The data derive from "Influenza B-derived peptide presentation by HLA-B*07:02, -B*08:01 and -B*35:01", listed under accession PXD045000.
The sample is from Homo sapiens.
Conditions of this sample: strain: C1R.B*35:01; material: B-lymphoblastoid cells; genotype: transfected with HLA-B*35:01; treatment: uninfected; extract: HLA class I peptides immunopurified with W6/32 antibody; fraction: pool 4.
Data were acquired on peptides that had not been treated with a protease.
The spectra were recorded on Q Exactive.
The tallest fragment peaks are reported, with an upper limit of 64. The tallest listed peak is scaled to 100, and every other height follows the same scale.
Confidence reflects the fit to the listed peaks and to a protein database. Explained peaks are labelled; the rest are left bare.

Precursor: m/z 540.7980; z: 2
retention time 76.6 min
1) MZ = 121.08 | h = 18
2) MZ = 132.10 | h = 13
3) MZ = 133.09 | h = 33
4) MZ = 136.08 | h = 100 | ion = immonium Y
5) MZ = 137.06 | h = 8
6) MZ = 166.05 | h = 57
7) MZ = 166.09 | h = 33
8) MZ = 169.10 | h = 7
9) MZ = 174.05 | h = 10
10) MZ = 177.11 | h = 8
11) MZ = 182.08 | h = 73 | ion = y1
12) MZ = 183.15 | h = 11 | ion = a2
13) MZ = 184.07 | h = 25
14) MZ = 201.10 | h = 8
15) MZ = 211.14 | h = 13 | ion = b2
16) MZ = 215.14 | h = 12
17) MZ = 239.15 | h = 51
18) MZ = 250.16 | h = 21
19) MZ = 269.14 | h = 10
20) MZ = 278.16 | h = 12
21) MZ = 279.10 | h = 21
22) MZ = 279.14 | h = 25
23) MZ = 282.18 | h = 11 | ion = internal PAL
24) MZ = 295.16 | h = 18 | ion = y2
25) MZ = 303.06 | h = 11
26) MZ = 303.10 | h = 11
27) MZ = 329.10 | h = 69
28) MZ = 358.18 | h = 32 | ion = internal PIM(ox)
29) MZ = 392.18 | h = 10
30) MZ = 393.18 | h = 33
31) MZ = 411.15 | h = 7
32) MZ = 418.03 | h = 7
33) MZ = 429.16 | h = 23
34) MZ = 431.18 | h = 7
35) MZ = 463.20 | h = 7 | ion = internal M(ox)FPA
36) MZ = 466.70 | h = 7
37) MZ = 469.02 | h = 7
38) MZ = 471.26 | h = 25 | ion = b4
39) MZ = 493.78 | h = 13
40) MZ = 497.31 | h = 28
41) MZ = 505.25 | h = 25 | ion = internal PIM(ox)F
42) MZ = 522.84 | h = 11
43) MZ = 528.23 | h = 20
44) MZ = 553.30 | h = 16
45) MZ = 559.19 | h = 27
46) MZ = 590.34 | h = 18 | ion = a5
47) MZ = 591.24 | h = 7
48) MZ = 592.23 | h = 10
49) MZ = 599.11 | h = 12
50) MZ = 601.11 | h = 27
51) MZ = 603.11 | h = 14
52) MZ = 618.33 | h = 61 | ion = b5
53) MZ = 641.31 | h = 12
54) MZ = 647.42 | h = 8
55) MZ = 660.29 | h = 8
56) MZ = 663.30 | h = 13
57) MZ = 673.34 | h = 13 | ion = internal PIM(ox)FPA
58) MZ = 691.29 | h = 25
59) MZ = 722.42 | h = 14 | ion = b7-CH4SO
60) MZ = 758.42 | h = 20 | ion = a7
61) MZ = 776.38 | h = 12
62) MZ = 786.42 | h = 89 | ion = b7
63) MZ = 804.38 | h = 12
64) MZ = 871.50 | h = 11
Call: LPIM(ox)FPALY - high
Calculated mass: 1079.5725 Da
Explained intensity: 39%
Bonds covered: 5 of 8
Source protein: Serine/threonine-protein phosphatase 2A 56 kDa regulatory subunit delta isoform (PPP2R5D, Q14738)
Precursor neutral mass: 1079.581 Da